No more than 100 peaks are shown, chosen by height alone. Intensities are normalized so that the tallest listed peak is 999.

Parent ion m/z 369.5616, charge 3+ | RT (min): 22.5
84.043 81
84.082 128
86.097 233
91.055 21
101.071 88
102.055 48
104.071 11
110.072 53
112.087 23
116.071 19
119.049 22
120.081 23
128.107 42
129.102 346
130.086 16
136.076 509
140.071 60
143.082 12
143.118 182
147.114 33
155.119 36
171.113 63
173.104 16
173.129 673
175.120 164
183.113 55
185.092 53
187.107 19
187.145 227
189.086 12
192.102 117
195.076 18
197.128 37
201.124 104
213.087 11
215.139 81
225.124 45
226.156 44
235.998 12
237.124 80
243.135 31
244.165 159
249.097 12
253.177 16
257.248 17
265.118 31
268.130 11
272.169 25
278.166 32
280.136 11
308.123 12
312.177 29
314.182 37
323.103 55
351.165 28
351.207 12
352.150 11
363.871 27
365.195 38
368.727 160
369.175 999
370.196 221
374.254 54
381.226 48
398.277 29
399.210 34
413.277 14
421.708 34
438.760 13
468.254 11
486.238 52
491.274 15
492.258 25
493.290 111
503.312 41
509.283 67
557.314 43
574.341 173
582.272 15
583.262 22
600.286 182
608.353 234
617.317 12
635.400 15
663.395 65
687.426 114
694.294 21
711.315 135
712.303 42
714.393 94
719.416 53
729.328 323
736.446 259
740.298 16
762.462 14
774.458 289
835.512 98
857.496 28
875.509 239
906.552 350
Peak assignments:
84.082 → immonium K-17
101.071 → immonium Q
110.072 → immonium H
129.102 → y1-18
130.086 → y1-17
147.114 → y1
173.129 → a2
183.113 → b2-18
201.124 → b2
226.156 → y2-18
244.165 → y2
365.195 → internal VQH
381.226 → y3
398.277 → internal VAVK
491.274 → y4-18
492.258 → y4-17
493.290 → internal KVQH
503.312 → y9^2
509.283 → y4
608.353 → y5
719.416 → y6-17
736.446 → y6
835.512 → y7
906.552 → y8
Peptide call: TVAVKVQHPK (99%)
Molecular formula: C50H87N15O13; Mass error: +2.0 ppm; Bond coverage: 9 of 9; Protein: AarF domain-containing protein kinase 1 (ADCK1, Q86TW2); Location: 179-188; Taxon: Homo sapiens; Precursor neutral mass: 1105.663 Da

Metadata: The sample comes from Homo sapiens. The sample: extract: MHC class I immunoprecipitated peptides. Digestion protocol: none (no protease). Acquired on orbitrap.